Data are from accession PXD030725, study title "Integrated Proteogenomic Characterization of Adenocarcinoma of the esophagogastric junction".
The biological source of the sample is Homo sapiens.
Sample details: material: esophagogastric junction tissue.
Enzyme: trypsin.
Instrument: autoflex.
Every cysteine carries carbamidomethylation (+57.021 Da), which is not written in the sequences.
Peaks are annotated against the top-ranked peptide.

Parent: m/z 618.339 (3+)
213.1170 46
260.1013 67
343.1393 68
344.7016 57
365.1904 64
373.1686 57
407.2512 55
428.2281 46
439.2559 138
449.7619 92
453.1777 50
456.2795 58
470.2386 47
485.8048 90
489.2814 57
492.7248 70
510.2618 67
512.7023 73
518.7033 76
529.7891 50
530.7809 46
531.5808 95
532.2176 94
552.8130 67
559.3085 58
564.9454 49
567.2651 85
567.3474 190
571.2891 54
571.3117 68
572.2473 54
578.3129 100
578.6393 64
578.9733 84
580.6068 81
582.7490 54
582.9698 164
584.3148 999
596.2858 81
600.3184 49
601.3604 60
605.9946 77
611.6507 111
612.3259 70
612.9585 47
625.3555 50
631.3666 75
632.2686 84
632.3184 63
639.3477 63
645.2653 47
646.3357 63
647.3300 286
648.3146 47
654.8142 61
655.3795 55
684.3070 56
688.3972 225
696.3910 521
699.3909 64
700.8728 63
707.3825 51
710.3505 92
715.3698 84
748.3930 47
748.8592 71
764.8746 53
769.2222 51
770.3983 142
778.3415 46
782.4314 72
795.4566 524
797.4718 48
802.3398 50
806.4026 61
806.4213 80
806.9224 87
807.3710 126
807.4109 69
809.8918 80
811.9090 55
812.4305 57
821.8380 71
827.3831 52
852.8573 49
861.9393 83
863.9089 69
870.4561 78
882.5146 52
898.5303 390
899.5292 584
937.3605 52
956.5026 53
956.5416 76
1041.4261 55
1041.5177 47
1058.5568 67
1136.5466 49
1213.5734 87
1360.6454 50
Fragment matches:
y6++: 344.7016
int(DIPI): 439.2559
int(VCPI): 470.2386
y9++: 529.7891
b5+: 567.3474
y5+: 601.3604
int(PISNQV): 639.3477
y6+: 688.3972
b6+: 696.3910
b7+: 795.4566
y8+: 898.5303
y9+: 1058.5568
Call: KDIPIEVCPISNQVLK
P(correct): 90%
Formula: C82H141N21O25S | Calculated mass: 1852.0128 Da | Cleavages seen: 6 of 15 | Protein: Adenosine deaminase 2 (ADA2, Q9NZK5) | Location: 401-416 | Species: Homo sapiens